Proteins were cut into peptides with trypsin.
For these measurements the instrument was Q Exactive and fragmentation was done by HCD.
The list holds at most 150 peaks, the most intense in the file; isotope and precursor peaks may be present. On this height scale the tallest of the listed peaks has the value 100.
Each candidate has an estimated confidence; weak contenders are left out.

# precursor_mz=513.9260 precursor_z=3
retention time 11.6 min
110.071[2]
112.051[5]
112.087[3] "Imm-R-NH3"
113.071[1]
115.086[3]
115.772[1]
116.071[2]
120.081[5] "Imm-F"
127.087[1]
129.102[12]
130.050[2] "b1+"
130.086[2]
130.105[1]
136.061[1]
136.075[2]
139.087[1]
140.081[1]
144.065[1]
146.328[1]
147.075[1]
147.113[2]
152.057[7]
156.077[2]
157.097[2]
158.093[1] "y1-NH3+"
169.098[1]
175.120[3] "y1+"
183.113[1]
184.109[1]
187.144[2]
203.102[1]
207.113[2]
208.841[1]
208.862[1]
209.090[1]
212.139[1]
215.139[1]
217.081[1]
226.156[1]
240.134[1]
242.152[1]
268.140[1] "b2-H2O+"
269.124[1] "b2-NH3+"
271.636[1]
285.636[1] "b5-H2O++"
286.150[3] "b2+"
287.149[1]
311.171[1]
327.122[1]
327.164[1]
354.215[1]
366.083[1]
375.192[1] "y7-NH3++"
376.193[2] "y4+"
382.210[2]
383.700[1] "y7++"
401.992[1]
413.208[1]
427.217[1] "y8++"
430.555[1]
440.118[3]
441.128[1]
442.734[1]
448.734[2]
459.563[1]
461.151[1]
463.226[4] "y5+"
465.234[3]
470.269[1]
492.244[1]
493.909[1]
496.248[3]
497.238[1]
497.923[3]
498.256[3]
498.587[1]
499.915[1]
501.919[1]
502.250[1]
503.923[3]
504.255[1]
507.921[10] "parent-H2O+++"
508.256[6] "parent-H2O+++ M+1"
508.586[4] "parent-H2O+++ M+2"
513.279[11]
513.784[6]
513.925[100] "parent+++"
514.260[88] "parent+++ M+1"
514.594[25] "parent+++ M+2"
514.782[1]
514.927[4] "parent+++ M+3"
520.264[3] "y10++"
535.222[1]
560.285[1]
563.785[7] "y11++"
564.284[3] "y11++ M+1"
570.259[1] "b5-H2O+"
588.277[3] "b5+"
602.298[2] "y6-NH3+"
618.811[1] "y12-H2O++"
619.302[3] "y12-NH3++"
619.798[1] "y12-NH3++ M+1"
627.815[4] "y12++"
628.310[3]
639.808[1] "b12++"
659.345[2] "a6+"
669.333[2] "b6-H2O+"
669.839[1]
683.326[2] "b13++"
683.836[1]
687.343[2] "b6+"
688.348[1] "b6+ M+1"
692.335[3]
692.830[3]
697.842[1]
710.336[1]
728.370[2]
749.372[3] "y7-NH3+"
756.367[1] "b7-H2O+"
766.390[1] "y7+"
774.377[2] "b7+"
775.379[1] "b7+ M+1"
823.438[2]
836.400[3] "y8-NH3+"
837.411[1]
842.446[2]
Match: (ac)-SRQSSVSFRSGGSR
Assignment confidence: 0.99
PTMs: acetylation on the N-terminus | Theoretical neutral mass: 1538.7550 Da | Precursor mass error: +0.8 ppm | From protein: Keratin, type II cytoskeletal 5 (KRT5, P13647) | Location: 2-15 | Taxon: Homo sapiens | Neutral mass: 1538.756 Da